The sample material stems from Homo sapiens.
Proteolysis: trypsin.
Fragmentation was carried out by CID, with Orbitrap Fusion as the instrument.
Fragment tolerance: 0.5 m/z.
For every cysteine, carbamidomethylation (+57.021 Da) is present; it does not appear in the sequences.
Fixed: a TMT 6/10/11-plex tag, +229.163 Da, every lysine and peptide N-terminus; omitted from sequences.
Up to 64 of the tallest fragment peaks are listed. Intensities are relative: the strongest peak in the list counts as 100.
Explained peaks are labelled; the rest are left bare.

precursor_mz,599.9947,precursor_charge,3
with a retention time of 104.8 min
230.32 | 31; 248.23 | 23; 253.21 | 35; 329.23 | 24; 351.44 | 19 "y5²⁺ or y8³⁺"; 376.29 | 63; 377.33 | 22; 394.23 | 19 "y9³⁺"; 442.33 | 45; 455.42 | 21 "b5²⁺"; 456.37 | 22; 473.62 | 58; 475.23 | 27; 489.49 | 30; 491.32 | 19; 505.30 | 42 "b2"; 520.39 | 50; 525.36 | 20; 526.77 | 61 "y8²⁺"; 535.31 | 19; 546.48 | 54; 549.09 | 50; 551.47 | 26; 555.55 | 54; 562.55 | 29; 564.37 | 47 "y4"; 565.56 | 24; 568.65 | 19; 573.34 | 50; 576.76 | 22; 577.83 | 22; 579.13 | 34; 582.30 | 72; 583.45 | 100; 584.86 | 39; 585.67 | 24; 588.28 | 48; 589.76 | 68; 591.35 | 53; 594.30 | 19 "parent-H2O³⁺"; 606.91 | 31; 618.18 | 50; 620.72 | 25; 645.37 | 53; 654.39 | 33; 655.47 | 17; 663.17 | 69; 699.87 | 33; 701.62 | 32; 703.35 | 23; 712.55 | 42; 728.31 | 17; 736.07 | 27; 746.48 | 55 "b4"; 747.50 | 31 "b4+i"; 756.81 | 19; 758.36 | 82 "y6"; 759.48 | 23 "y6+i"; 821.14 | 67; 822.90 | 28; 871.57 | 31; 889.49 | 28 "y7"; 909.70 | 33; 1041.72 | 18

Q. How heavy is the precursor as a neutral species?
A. 1796.962 Da [(m/z − 1.00728) × 3].

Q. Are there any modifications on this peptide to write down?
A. Modifications to report: none.

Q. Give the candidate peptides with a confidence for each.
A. FQLQYMGHYLIR
Estimated confidence: confident